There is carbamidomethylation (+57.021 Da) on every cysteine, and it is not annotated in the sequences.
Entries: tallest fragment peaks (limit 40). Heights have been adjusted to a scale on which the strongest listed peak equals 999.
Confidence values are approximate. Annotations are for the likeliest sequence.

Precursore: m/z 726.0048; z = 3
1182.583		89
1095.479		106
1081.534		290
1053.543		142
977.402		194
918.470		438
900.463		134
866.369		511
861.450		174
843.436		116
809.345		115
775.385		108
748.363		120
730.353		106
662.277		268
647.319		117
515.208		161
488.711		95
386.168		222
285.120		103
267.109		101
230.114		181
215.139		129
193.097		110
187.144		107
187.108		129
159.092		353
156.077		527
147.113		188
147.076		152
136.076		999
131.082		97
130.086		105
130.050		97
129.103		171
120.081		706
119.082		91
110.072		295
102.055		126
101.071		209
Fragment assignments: {"136.08": "Y immonium", "120.08": "F immonium", "156.08": "y1+", "866.37": "y7+", "918.47": "b8+", "110.07": "H immonium", "1081.53": "b9+", "662.28": "y5+", "386.17": "y3+", "101.07": "Q immonium", "977.40": "y8-NH3+", "230.11": "internal TQ", "861.45": "b7+", "515.21": "y4+", "1053.54": "a9+", "900.46": "b8-H2O+", "215.14": "internal TL", "102.06": "a1+", "748.36": "b6+", "647.32": "b5+", "843.44": "b7-H2O+", "809.35": "y6+", "187.14": "internal TL-CO", "1095.48": "y9+", "730.35": "b6-H2O+", "285.12": "y2+", "267.11": "y2-H2O+", "488.71": "y8-H2O++", "1182.58": "b10+"}
Best candidate: EFDRVTLGYTQGFFETEH
Est. probability: 99%
Could also be: none found
Mods: none | Formula: C99H138N24O32 | Calculated mass: 2174.9909 Da | Intensity explained: 81% | Bond coverage: 13 of 17 | From protein: UDP-glucuronosyltransferase 1A4 (UGT1A4, P22310) | Stretches of unproven order: E1-V5

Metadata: Biological source: Homo sapiens. Conditions of this sample: method: Q Exactive, LC-MS/MS. Ion dissociation was performed by HCD.